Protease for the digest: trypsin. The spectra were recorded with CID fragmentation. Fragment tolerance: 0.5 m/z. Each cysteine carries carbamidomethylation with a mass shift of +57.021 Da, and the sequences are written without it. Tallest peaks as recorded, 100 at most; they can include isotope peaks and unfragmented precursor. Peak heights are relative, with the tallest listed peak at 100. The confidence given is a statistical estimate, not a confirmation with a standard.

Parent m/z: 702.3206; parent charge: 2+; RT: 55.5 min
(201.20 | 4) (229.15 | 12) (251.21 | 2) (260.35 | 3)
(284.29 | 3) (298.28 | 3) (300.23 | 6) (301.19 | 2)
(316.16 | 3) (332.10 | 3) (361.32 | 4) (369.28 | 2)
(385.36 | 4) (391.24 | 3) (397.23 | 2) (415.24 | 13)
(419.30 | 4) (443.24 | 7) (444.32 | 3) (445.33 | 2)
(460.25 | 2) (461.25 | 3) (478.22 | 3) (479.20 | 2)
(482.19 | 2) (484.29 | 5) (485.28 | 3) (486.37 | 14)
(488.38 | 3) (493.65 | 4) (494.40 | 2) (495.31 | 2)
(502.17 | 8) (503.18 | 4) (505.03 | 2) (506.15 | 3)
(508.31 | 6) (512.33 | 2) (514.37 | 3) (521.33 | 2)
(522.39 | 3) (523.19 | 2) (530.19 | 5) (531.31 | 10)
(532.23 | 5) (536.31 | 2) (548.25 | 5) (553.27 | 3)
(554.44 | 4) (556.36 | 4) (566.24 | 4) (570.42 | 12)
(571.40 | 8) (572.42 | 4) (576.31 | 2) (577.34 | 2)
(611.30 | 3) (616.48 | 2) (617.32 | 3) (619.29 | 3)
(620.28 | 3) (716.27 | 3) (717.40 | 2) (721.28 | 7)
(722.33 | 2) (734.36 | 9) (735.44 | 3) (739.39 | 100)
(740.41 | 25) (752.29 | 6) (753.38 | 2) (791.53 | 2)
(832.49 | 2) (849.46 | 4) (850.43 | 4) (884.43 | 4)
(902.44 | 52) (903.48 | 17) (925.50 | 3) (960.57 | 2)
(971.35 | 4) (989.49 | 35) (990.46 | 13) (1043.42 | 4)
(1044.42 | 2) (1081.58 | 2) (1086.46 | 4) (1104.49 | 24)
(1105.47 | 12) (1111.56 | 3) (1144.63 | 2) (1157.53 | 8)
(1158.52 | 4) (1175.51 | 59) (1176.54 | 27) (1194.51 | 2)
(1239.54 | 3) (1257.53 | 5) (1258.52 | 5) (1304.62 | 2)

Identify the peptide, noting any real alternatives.
VEADSYSGSM[Oxidation]TLK
Match probability: 99%

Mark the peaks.
201.20,a2+
229.15,b2+
260.35,y2+
300.23,b3+
361.32,y3+
397.23,b4-H2O+
415.24,b4+
484.29,b5-H2O+
486.37,y9-H2O++
502.17,b5+
503.18,b5+ 13C
508.31,y4+
577.34,y5-H2O+
734.36,b7-H2O+
735.44,b7-H2O+ 13C
739.39,y7+
740.41,y7+ 13C
752.29,b7+
753.38,b7+ 13C
884.43,y8-H2O+
902.44,y8+
903.48,y8+ 13C
989.49,y9+
990.46,y9+ 13C
1043.42,b10+
1044.42,b10+ 13C
1086.46,y10-H2O+
1104.49,y10+
1105.47,y10+ 13C
1157.53,y11-H2O+
1175.51,y11+
1176.54,y11+ 13C
1239.54,b12-H2O+
1257.53,b12+
1258.52,b12+ 13C
1304.62,y12+

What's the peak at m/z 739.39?
The ion y7+ gives the peak at m/z 739.39; it corresponds to the last 7 residues (SGSMTLK), charge 1+.

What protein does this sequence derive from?
DUF4097 domain-containing protein (B9G79_08675, A0A1Z3N850, Bdellovibrio bacteriovorus), residues 170 to 182.

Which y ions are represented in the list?
y2, y3, y4, y7, y8, y9, y10, y11 and y12.

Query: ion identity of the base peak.
Ion: y7+. m/z: 739.39. Corresponds to the last 7 residues (SGSMTLK), charge 1+.